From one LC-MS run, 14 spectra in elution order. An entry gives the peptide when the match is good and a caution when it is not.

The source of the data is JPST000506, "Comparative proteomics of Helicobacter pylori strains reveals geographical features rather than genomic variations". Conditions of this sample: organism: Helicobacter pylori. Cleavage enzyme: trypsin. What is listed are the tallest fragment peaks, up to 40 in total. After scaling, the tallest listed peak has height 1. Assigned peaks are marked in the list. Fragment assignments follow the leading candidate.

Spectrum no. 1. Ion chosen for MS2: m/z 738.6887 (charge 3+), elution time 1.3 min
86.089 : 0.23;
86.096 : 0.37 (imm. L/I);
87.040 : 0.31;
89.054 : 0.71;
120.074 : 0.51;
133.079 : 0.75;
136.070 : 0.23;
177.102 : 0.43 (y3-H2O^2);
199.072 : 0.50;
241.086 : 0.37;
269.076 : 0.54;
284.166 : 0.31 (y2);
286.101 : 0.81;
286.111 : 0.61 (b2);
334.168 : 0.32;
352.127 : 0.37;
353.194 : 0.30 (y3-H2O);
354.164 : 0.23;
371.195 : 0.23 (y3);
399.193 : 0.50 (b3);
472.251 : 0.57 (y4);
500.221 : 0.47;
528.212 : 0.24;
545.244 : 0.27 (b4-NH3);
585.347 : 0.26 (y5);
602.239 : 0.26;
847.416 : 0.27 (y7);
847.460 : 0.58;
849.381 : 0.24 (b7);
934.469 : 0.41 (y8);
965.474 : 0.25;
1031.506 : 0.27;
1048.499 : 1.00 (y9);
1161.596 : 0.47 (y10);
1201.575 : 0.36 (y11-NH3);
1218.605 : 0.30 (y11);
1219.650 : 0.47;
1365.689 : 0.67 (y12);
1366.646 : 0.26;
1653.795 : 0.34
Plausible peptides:
* [Carbamidomethyl]-NNLYGMVFGLNSFDITSHK (fair)

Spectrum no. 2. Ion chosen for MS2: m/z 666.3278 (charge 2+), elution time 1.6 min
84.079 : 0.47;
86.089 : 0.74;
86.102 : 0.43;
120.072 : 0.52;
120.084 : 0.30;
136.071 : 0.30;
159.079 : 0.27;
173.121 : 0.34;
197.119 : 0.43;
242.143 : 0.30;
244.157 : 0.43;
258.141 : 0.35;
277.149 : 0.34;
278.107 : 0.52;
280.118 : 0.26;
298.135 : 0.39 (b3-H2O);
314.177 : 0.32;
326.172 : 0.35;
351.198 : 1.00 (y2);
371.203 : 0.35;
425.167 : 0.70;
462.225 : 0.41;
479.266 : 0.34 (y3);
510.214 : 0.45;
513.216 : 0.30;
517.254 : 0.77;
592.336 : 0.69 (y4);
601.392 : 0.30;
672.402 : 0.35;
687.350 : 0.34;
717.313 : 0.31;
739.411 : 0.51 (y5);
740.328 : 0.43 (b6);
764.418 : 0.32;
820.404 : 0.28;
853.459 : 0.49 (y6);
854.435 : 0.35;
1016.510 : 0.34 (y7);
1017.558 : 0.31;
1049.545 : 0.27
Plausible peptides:
* DSLYNFIQK[Carbamidomethyl]F (fair)

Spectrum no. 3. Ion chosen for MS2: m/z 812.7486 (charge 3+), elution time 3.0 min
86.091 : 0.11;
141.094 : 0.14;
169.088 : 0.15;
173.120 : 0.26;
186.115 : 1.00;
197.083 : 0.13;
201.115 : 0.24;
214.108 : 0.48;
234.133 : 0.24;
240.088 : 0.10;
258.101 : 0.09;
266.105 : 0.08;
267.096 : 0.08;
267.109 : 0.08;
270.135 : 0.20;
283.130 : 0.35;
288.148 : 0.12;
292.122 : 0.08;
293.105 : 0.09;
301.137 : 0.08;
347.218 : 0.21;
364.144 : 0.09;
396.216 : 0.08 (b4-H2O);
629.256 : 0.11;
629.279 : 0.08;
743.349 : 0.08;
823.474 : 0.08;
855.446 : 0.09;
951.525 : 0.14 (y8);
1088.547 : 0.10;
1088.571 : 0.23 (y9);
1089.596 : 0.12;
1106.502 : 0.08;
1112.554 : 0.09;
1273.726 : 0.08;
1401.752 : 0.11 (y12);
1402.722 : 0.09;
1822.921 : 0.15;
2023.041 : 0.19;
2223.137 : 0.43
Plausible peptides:
* NVSLSIEQYEAIHEAYQILSK with an M+1 precursor (tentative)

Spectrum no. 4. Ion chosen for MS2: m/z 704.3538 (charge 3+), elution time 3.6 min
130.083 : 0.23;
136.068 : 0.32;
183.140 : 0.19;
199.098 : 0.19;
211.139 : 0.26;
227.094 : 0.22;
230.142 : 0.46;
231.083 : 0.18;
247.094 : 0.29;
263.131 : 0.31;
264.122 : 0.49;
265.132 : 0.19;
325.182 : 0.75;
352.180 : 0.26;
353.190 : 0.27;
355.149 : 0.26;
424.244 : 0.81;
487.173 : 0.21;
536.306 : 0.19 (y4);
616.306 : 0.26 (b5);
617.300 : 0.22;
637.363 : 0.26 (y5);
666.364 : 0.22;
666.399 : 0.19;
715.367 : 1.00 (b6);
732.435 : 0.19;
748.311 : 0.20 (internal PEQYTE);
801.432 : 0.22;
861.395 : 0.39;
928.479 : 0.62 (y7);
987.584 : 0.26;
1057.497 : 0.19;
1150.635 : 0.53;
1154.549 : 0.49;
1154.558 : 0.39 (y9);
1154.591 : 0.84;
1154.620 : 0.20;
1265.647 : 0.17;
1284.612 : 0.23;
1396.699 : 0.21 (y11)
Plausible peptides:
* [Carbamidomethyl]-AYPLNVLEPEQYTELFK (tentative)

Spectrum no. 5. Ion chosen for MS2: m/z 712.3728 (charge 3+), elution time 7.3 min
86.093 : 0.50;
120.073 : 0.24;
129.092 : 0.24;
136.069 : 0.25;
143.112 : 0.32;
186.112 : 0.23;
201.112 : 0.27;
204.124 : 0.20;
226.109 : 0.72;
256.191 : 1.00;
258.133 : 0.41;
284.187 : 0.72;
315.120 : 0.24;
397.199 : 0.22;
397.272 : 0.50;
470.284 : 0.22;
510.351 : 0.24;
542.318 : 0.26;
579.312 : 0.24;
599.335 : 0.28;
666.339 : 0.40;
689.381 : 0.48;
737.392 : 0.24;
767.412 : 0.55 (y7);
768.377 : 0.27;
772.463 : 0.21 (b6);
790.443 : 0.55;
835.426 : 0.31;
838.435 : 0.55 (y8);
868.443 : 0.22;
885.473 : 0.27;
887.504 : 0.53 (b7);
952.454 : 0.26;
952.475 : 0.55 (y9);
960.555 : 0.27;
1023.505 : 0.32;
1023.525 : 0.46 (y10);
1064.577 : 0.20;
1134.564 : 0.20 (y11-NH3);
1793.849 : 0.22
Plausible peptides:
* [Carbamidomethyl]-ILLIDFDPQANATSSLGFR (speculative)
* ILLID[Carbamidomethyl]FDPQANATSSLGFR (speculative)

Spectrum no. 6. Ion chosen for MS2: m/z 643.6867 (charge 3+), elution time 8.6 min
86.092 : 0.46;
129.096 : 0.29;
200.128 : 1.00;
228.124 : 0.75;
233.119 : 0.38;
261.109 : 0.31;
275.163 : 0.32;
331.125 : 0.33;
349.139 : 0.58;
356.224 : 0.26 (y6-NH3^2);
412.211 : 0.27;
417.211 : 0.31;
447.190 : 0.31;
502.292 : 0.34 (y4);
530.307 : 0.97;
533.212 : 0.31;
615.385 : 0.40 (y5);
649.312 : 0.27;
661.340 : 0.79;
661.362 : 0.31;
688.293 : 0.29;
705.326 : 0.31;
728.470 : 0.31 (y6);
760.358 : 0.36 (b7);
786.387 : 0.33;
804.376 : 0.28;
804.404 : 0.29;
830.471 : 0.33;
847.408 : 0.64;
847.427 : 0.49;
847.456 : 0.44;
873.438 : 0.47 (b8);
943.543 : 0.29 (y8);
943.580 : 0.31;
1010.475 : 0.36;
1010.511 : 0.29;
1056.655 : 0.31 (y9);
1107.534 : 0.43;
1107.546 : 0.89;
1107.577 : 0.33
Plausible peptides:
* [Carbamidomethyl]-AVTTSDQILNTLLNLKQ (speculative)

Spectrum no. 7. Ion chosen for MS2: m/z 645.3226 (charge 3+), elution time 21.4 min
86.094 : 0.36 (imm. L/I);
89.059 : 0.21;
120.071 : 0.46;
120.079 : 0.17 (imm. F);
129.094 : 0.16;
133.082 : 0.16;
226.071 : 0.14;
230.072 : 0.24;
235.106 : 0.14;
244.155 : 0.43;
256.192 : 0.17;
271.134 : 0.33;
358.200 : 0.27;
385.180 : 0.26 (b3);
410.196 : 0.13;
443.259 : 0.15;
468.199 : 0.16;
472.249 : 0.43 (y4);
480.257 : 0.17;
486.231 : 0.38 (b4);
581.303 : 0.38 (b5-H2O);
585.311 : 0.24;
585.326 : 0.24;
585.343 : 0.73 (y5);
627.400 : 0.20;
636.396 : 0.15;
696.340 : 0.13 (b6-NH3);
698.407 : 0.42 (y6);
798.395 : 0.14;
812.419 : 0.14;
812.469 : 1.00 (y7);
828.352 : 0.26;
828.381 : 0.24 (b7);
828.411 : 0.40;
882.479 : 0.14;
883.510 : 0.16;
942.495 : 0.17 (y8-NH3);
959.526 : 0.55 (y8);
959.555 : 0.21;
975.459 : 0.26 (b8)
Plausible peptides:
* [Carbamidomethyl]-VNNTLNDFFNLLNNPK (fair)

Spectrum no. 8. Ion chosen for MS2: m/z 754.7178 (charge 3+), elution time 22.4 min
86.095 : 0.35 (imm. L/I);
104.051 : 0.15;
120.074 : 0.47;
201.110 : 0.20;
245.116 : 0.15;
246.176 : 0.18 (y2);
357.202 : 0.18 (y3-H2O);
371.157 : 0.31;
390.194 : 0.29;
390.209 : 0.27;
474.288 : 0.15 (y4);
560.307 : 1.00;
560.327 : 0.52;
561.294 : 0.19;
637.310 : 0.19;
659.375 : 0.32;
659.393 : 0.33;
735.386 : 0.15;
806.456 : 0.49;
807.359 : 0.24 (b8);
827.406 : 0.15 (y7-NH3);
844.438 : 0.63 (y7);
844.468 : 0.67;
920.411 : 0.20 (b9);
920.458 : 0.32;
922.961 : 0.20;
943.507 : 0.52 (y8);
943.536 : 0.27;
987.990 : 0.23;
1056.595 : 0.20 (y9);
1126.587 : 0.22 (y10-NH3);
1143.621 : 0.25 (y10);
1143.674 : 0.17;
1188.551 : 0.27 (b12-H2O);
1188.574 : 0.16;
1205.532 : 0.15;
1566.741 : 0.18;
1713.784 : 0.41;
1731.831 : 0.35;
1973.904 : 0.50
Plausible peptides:
* FN[Deamidated]SADISALAQSLVNQQVEVK (fair)

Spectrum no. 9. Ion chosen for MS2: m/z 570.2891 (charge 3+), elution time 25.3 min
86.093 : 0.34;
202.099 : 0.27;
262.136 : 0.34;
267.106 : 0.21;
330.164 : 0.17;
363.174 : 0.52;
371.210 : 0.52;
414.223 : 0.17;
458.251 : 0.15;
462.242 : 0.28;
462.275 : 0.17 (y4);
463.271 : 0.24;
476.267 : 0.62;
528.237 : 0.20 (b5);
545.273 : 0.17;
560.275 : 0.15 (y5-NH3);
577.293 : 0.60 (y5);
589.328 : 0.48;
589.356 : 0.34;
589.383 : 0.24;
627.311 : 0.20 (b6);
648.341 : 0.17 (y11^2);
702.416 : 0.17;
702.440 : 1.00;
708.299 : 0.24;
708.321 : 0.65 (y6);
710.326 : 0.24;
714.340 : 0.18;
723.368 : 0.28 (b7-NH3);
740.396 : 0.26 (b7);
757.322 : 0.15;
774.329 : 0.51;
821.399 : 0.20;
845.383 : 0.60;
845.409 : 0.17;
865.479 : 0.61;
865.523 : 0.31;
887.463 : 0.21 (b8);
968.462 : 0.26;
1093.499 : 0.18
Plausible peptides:
* NQGLDVLFIMDSVTR with an M+1 precursor (firm)
Chemical formula: C74H122N20O24S
Backbone bonds with an ion: 8 of 14
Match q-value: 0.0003
From protein: Flagellum-specific ATP synthase (fliI, O07025)
Location: 243-257
Order taken from the database: N1-L4, S12-R15

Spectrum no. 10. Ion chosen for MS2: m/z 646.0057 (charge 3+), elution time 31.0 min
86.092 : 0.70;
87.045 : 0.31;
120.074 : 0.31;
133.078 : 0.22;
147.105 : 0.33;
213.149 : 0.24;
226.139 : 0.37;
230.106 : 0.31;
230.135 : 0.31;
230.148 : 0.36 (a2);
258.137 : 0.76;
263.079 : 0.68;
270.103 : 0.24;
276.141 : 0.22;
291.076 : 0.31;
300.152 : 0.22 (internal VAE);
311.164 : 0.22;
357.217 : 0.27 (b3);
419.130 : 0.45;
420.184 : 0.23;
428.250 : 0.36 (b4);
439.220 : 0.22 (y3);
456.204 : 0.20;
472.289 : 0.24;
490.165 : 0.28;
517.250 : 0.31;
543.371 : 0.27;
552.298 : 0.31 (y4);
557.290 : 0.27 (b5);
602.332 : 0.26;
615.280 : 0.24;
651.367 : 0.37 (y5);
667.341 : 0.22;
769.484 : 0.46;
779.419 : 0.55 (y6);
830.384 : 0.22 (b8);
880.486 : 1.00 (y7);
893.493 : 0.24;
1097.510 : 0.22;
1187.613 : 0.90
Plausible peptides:
* [Carbamidomethyl]-SIVAESGELITQVLYEK (fair)

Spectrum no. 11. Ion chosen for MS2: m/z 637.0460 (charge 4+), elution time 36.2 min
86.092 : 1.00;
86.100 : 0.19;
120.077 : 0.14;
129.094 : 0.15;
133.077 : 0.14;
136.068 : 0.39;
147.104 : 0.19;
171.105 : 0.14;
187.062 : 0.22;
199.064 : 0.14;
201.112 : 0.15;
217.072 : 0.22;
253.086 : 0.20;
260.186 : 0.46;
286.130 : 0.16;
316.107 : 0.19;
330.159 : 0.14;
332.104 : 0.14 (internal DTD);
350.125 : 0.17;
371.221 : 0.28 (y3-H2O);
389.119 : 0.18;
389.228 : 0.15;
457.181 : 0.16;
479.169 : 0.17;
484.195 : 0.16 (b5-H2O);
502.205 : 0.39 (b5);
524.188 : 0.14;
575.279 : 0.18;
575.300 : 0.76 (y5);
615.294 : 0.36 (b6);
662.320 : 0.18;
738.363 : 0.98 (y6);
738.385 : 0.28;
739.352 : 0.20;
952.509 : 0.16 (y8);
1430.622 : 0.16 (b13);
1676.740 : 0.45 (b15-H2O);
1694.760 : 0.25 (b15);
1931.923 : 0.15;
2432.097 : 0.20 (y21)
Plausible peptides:
* LGDTDLIAEVEHDYTIYGEELK and a sodium ion in place of a proton (+21.982 Da), position not fixed by the fragments (tentative)

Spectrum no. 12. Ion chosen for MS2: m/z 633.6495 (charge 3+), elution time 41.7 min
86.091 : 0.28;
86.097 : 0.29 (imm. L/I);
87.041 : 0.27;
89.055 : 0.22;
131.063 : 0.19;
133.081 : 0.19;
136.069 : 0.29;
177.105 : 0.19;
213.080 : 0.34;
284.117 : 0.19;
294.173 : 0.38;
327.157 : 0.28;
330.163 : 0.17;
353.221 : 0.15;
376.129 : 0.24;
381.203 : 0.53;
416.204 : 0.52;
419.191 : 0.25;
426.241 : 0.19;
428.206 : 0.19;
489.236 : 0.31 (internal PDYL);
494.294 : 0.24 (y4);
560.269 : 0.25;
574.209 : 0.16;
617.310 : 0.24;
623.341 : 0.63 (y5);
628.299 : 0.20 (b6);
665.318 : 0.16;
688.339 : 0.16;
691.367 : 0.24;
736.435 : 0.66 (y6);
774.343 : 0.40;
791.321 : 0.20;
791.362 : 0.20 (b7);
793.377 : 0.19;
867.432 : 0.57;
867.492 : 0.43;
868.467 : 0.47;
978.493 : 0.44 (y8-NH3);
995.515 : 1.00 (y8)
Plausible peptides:
* [Carbamidomethyl]-SSIAPDYLQMIELSFK (speculative)

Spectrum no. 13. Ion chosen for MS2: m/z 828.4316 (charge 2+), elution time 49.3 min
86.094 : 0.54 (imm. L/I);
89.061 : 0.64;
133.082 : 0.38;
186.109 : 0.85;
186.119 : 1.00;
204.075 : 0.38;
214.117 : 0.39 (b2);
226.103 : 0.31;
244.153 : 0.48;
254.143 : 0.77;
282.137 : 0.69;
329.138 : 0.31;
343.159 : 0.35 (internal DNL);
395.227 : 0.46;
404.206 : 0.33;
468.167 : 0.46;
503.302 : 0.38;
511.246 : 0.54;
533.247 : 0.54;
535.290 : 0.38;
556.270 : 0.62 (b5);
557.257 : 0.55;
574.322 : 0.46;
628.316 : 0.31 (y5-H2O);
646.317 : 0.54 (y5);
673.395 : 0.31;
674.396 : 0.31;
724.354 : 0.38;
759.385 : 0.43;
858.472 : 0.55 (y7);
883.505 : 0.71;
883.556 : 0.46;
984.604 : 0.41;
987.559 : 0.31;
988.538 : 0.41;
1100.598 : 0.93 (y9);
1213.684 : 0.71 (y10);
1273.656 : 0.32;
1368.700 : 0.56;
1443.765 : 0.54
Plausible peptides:
* [Carbamidomethyl]-GVDNLLEVLLEC[Carbamidomethyl]PK (speculative)

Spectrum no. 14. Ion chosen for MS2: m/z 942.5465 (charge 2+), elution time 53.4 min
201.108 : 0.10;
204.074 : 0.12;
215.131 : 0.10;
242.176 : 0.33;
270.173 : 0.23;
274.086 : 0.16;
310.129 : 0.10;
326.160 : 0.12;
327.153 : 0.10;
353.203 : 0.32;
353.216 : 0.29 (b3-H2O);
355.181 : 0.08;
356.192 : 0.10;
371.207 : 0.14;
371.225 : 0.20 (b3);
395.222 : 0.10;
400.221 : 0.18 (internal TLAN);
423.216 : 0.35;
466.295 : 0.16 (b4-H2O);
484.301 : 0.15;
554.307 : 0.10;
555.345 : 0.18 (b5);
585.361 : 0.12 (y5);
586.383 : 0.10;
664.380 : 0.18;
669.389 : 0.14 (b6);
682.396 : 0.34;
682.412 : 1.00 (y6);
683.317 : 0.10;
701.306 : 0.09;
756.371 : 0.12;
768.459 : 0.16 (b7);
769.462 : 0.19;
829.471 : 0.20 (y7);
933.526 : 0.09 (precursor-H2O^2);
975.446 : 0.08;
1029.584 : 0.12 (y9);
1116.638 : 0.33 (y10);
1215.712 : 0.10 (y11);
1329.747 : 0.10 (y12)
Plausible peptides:
* [Carbamidomethyl]-VITLANVSSLFPPDLIK (fair)